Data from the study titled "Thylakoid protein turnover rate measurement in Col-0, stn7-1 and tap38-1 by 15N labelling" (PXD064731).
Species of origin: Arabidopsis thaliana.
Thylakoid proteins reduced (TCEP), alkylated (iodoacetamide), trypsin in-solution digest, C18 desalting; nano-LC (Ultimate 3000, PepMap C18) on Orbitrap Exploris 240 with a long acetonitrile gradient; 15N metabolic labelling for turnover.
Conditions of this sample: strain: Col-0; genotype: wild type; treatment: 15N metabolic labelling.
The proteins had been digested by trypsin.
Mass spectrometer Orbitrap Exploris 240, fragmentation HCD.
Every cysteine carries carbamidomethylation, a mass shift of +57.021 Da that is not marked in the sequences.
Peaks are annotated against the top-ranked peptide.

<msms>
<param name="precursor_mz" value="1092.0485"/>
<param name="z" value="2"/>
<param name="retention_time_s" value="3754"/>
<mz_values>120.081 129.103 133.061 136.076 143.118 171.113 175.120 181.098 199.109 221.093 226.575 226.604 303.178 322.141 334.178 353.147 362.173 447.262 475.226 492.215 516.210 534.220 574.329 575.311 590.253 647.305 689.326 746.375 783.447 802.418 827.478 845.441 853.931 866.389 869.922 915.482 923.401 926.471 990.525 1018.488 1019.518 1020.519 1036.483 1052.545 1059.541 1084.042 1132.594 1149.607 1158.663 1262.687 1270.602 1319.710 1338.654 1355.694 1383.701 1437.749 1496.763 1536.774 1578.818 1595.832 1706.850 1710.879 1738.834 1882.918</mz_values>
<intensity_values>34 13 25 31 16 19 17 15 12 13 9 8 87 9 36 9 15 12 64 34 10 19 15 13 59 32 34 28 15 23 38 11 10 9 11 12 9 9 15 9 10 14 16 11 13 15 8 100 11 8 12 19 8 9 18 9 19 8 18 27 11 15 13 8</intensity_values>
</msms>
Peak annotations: {"133.061": "y(1) +N", "1338.654": "y(12)", "534.220": "b(5)", "647.305": "b(6) +L", "746.375": "b(7) +V", "845.441": "b(8) +V", "353.147": "b(4)-H2O", "516.210": "b(5)-H2O", "136.076": "imm Y"}
ID: GDPTYLVVENDKTLATYGIN
Match confidence: probable, 85%
Could also be: none
Formula: C97H151N23O34
Calculated mass: 2182.0794 Da
Mass error: +1.4 ppm
Intensity explained: 14%
Bond coverage: 5 of 19
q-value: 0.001
Neutral mass: 2182.082 Da
Cleavage: one end was not made by the enzyme
Residues whose order the peaks leave open: G1-Y5, E9-I19